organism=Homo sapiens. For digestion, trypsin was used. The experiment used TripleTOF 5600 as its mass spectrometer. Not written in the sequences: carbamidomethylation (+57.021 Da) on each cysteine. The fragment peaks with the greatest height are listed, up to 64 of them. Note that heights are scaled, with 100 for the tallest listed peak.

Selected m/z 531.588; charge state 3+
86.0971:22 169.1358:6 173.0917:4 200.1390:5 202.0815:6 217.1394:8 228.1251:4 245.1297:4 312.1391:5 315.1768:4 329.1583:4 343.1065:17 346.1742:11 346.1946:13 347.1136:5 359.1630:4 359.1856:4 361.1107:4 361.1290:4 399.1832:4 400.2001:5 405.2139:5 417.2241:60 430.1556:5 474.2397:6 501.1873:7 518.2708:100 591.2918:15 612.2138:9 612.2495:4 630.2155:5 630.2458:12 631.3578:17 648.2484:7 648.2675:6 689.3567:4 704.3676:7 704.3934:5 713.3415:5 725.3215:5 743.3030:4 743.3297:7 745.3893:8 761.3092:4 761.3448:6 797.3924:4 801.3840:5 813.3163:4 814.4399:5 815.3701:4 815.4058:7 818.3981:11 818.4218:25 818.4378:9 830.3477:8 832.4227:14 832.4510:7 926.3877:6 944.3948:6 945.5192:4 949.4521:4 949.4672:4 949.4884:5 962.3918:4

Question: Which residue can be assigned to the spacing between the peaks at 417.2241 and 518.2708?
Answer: The residue matching the gap of 101.0467 is threonine (T), residue mass 101.0477.

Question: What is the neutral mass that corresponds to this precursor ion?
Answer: 1591.742 Da, from (m/z − 1.00728) × 3.

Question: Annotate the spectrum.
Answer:
immonium L/I	86.0971
a2	173.0917
int. SN	202.0815
y3-NH3	329.1583
b3-H2O	343.1065
b3	361.1107
y4-NH3	400.2001
y4	417.2241
y5	518.2708
b5-H2O	630.2458
y6	631.3578
b5	648.2484
b6-H2O	743.3297
y7	745.3893
b6	761.3448
y8-NH3	815.4058
b7-H2O	830.3477
y8	832.4227
b8-H2O	944.3948
y9	945.5192
b8	962.3918

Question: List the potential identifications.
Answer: EACWTISNITAGNR - almost certain, 99%

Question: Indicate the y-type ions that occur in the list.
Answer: y4, y5, y6, y7, y8 and y9.

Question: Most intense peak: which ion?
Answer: The annotation at m/z 518.2708 is y5, which stands for the last 5 residues (TAGNR), charge 1+.

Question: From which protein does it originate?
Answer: Importin subunit alpha-5 (KPNA1, P52294), residues 357 to 370 (other genes whose proteins hold it: 1).

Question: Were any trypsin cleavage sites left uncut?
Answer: The peptide contains none.